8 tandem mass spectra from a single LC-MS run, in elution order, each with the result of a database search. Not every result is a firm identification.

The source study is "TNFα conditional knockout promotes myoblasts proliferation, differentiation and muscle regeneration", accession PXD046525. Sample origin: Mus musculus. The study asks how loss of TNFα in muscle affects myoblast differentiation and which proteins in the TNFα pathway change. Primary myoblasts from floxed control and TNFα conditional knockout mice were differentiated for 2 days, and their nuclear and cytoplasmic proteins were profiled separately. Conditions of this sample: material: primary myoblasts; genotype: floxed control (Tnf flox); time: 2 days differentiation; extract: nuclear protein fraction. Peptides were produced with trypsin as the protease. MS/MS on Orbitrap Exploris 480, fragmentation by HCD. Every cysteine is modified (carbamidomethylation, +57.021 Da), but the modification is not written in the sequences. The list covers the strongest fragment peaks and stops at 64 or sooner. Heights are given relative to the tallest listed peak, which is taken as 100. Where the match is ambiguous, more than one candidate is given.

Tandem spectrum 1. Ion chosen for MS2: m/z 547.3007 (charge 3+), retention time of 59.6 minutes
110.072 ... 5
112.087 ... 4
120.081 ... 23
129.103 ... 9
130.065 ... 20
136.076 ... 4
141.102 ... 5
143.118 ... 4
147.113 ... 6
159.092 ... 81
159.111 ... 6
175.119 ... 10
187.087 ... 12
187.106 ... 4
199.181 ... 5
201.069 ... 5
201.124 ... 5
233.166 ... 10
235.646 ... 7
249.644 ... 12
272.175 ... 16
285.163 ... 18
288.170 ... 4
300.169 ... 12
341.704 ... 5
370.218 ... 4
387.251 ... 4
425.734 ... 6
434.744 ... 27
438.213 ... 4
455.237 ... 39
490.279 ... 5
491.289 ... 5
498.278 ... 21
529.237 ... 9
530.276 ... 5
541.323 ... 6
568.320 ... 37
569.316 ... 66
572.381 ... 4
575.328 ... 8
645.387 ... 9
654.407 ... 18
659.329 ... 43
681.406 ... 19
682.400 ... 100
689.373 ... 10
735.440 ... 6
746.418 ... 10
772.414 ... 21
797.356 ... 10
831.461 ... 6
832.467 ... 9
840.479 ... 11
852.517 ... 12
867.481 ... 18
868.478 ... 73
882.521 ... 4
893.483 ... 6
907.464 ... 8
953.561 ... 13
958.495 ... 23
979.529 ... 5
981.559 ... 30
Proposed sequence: RVNQAIWLLCT(-18.01)GAR, very likely, 85%
Calculated monoisotopic mass: 1638.8777 Da; Backbone bonds with an ion: 7 of 13; Source protein: Small ribosomal subunit protein uS7 (Rps5, P97461); Species: Mus musculus; Order not shown by the fragments: R1-N3, L9-A13
Peak identities: y_1 +R = 175.119, y_6 = 659.329, y_7 +L = 772.414, y_8 +W = 958.495, b_3 +RVN = 370.218, b_4 +Q = 498.278, b_4^2 = 249.644, b_5 +A = 569.316, b_5^2 = 285.163, b_6 +I = 682.400, b_6^2 = 341.704, b_7 +W = 868.478, b_7^2 = 434.744, b_8 +L = 981.559, b_8^2 = 491.289, b_2-17^2 = 120.081, b_7-18^2 = 425.734, a_5 = 541.323, a_6 = 654.407, IW-28 internal = 272.175, IW internal = 300.169, immonium R-17 = 112.087, immonium W = 159.092

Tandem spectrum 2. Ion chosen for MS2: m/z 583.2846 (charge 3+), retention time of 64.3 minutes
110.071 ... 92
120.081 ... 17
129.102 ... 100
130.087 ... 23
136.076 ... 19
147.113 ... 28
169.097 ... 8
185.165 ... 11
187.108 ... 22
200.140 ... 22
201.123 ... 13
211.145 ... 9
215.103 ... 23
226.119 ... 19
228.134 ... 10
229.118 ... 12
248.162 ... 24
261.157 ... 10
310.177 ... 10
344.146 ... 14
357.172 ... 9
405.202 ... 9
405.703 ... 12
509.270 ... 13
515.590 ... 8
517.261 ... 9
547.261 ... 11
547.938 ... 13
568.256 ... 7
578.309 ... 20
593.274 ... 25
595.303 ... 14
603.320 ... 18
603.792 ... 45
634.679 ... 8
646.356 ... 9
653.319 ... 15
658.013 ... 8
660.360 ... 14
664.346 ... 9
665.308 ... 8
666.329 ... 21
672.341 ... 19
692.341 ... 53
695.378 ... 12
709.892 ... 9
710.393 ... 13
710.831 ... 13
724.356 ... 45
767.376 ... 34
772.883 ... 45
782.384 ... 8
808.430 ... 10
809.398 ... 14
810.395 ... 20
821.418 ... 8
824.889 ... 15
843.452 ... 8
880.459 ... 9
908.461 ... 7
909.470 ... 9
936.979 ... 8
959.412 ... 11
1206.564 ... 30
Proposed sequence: VDIDVPDVNIEGPDTK and a sodium ion in place of a proton (+21.982 Da), position not fixed by the fragments, very likely, 90%
Source protein: AHNAK nucleoprotein (Ahnak, E9Q616); Species: Mus musculus
Peak identities: y_1 +K = 147.113, y_2 +T = 248.162, y_5 +GPD = 517.261, y_11 = 1206.564, y_11^2 = 603.792, y_12^2 +V = 653.319, y_13^2 +D = 710.831, y_14^2 +I = 767.376, y_15^2 +D = 824.889, b_2 +VD = 215.103, y_1-18 = 129.102, y_1-17 = 130.087, b_3-18 = 310.177, a_2 = 187.108, DID internal = 344.146

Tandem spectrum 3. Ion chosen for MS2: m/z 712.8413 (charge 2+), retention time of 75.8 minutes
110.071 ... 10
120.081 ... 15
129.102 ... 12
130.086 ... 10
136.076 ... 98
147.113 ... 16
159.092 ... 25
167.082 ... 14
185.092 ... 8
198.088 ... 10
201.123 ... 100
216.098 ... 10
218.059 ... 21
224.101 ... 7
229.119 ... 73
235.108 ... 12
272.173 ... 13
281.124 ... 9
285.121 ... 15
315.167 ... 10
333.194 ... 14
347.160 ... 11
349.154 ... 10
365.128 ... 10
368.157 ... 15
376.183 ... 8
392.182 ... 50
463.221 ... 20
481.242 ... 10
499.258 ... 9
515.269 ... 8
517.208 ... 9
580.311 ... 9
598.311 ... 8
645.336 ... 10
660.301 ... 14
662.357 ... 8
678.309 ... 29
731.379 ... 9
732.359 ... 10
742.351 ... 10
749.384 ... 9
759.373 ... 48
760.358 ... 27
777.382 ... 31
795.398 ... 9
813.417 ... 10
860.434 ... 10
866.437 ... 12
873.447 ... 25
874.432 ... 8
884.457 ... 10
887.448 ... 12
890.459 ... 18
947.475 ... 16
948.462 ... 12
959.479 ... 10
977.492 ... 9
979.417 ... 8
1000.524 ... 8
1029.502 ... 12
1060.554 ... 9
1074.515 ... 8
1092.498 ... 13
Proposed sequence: GCFLSHYNIWK, very likely, 90%
Calculated monoisotopic mass: 1423.6707 Da; Backbone bonds with an ion: 7 of 10; Source protein: Procollagen galactosyltransferase 1 (Colgalt1, Q8K297); Species: Mus musculus; Specificity: one end was not made by the enzyme; Order not shown by the fragments: G1-C2, H6-N8
Peak identities: y_1 +K = 147.113, y_2 +W = 333.194, y_6 = 860.434, y_7 +S = 947.475, y_8 +L = 1060.554, b_2 +GC = 218.059, b_3 +F = 365.128, b_8 = 979.417, b_9 +I = 1092.498, y_1-18 = 129.102, y_1-17 = 130.086, immonium H = 110.071, immonium F = 120.081, immonium Y = 136.076, immonium W = 159.092

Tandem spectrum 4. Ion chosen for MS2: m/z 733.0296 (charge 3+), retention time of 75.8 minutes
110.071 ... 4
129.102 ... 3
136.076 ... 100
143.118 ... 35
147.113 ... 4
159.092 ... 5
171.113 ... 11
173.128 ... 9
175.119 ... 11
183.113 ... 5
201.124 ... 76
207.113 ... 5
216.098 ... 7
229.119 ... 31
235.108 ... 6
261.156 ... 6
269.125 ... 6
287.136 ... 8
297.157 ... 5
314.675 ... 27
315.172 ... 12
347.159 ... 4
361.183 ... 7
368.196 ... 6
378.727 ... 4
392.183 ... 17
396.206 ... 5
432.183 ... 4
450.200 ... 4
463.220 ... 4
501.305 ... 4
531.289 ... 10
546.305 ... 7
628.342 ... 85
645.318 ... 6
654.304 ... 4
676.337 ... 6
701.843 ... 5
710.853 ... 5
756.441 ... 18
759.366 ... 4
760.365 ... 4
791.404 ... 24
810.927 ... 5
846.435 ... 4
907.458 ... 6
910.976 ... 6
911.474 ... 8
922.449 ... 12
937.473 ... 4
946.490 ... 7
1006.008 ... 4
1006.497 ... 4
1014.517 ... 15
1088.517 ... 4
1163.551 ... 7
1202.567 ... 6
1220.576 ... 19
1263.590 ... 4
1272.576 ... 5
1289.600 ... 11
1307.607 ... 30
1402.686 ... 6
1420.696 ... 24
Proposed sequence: DLYANTVLSGGTT(-18.01)MYPGIADR, long shot, 30% or DLYANTVLSGGTT(-18.01)MYPGLADR, long shot, 30% or DLYANTVLSGGT(-18.01)TMYPGIADR, long shot, 30%
Peak identities for the leading candidate: y_1 +R = 175.119, y_3 +AD = 361.183, y_5 +GI = 531.289, y_6 +P = 628.342, y_6^2 = 314.675, y_7 +Y = 791.404, y_7^2 = 396.206, y_8 +M = 922.449, y_11 +GTT(-18.01) = 1163.551, y_12 +G = 1220.576, y_13 +S = 1307.607, y_13^2 = 654.304, y_14 +L = 1420.696, y_14^2 = 710.853, b_2 +DL = 229.119, b_3 +Y = 392.183, b_4 +A = 463.220, y_10-18 = 1088.517, y_12-18 = 1202.567, y_13-18 = 1289.600, y_14-18 = 1402.686, y_14-18^2 = 701.843, b_7-18 = 759.366, a_2 = 201.124, GI-28 internal = 143.118, GI internal = 171.113, YA-28 internal = 207.113, NT internal = 216.098, YA internal = 235.108, ANT-18 internal = 269.125, ANT internal = 287.136, YANT internal = 450.200, immonium Y = 136.076

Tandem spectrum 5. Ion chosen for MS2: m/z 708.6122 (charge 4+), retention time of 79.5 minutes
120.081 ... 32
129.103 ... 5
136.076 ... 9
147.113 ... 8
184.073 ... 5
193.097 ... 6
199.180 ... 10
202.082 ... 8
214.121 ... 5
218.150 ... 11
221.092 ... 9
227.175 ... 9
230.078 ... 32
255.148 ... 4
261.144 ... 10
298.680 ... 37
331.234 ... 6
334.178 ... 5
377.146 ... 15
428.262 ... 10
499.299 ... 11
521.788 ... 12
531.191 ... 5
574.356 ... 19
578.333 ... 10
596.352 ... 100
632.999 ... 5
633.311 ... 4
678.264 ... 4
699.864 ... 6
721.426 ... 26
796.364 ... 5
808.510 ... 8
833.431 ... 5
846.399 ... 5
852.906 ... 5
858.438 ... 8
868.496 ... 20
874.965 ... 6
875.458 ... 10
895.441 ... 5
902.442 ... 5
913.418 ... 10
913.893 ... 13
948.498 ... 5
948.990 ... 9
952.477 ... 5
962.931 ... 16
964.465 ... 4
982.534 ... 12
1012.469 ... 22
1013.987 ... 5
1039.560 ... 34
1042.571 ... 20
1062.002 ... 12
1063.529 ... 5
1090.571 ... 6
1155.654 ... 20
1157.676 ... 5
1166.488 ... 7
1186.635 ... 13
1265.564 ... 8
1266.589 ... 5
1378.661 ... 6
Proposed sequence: GYLGPEQLPDCLKGCDVVVIPAGVPR, carrying a sodium ion in place of a proton (+21.982 Da) at an undetermined site, toss-up, 40%
Peak identities: y_4 = 428.262, y_5 +A = 499.299, y_6 +P = 596.352, y_6^2 = 298.680, y_8 +VI = 808.510, y_23^3 = 833.431, b_2 +GY = 221.092, b_3 +L = 334.178, b_8 = 858.438, b_17^2 = 962.931, b_18^2 +V = 1012.469, b_19^2 +V = 1062.002, y_2-17 = 255.148, a_2 = 193.097, immonium Y = 136.076

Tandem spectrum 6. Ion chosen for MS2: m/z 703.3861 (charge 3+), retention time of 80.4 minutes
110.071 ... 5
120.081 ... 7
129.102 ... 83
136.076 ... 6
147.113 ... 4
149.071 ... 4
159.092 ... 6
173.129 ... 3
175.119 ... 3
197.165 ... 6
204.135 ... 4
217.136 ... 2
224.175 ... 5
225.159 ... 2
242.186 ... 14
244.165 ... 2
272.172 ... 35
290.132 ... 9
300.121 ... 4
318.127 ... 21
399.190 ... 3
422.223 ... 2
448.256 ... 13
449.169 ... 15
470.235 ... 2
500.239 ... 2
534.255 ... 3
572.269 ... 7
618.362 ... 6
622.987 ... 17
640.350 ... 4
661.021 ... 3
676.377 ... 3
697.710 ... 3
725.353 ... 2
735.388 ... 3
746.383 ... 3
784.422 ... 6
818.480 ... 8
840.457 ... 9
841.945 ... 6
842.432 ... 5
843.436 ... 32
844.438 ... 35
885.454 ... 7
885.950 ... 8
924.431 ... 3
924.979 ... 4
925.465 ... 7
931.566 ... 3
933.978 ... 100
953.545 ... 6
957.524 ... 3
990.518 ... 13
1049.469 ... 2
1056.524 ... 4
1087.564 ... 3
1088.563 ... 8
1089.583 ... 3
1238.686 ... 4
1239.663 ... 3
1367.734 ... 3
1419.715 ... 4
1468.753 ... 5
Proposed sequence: KLPSDVTEGEVISLGLPFGK, carrying a sodium ion in place of a proton (+21.982 Da) at an undetermined site, very likely, 90%
Source protein: Polypyrimidine tract-binding protein 1 (Ptbp1, P17225); Species: Mus musculus
Peak identities: y_1 +K = 147.113, y_2 +G = 204.135, y_4 +PF = 448.256, y_6 +GL = 618.362, y_8 +SL = 818.480, y_9 +I = 931.566, y_12 +GE(+21.98)V = 1238.686, y_13 +E = 1367.734, y_14 +T = 1468.753, y_15^2 +V = 784.422, y_16^2 +D = 841.945, y_17^2 +S = 885.454, y_18^2 +P = 933.978, y_18^3 = 622.987, y_19^2 +L = 990.518, b_2 +KL = 242.186, y_1-18 = 129.102, y_18-18^2 = 924.979, y_18-17^2 = 925.465, b_2-18 = 224.175, b_2-17 = 225.159, p-17^3 = 697.710, PSD internal = 300.121, PSDV internal = 399.190, PSDVT internal = 500.239, immonium F = 120.081, y_17^2 isotope = 885.950

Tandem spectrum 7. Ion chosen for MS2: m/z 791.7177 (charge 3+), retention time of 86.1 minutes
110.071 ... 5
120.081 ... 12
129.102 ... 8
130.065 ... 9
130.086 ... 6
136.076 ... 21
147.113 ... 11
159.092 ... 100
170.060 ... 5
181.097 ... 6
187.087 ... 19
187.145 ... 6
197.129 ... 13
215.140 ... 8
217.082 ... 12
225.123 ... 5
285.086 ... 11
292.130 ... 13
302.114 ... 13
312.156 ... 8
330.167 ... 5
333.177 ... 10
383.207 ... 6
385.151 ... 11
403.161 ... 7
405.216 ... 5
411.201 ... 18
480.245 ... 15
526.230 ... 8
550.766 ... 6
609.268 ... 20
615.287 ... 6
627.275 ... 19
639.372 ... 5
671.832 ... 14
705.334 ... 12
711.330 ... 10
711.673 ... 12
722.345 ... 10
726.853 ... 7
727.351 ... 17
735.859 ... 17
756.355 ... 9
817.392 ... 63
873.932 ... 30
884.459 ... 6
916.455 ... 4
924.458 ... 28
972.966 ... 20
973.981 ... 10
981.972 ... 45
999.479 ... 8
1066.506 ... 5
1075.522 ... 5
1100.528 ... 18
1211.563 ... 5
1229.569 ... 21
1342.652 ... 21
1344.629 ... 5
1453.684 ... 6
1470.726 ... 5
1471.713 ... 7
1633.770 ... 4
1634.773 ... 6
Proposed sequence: ELWD(-18.01)TLYQLETDKFEFGEK, toss-up, 55% or E(-18.01)LWDTLYQLETDKFEFGEK, long shot, 30% or ELWDT(-18.01)LYQLETDKFEFGEK, long shot, 5%
Source protein: Troponin T, fast skeletal muscle (Tnnt3, Q9QZ47); Species: Mus musculus
Peak identities for the leading candidate: y_1 +K = 147.113, y_3 +GE = 333.177, y_4 +F = 480.245, y_6 +FE = 756.355, y_7 +K = 884.459, y_8 +D = 999.479, y_9 +T = 1100.528, y_9^2 = 550.766, y_10 +E = 1229.569, y_10^2 = 615.287, y_11 +L = 1342.652, y_11^2 = 671.832, y_12 +Q = 1470.726, y_12^2 = 735.859, y_13 +Y = 1633.770, y_13^2 = 817.392, y_14^2 +L = 873.932, y_15^2 +T = 924.458, y_16^2 +D(-18.01) = 972.966, b_4 = 526.230, b_5 +T = 627.275, y_1-18 = 129.102, y_1-17 = 130.086, y_10-18 = 1211.563, y_12-17 = 1453.684, y_12-18^2 = 726.853, y_12-17^2 = 727.351, b_2-18 = 225.123, b_3-18 = 411.201, b_5-18 = 609.268, b_6-18 = 722.345, a_2 = 215.140, TD internal = 217.082, YQ internal = 292.130, D(-18.01)TL internal = 312.156, WD(-18.01)T internal = 385.151, LYQ internal = 405.216, immonium F = 120.081, immonium Y = 136.076, immonium W = 159.092, y_13 isotope = 1634.773

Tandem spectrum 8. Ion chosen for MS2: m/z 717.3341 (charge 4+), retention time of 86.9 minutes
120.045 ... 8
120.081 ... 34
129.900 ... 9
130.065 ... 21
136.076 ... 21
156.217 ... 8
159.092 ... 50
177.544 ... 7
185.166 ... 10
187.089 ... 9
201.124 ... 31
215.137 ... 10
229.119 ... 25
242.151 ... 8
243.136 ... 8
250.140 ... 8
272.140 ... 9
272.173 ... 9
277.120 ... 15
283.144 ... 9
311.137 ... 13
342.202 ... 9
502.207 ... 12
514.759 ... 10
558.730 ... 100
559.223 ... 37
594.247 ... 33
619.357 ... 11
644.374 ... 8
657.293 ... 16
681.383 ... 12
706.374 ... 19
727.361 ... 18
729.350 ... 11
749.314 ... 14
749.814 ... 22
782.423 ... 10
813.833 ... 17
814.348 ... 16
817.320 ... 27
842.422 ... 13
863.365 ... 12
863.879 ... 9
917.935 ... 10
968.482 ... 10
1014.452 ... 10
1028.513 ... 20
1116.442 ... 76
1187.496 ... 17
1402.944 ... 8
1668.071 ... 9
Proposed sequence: EVIQSDGLWLVEFYAP(+15.99)WCGHCQR, likely, 65% or EVIQSDGLWLVEFYAPW(+15.99)CGHCQR, long shot, 10%
Peak identities for the leading candidate: y_5 = 657.293, y_6 +C = 817.320, y_7^2 +W = 502.207, y_8 +P(+15.99) = 1116.442, y_8^2 = 558.730, y_9 +A = 1187.496, y_9^2 = 594.247, y_11^2 +FY = 749.314, y_12^2 +E = 813.833, y_13^2 +V = 863.365, b_2 +EV = 229.119, b_3 +I = 342.202, b_7 = 729.350, b_8 +L = 842.422, b_9 +W = 1028.513, a_2 = 201.124, IQ internal = 242.151, EF internal = 277.120, FY-28 internal = 283.144, FY internal = 311.137, immonium F = 120.081, immonium Y = 136.076, immonium W = 159.092, y_11^2 isotope = 749.814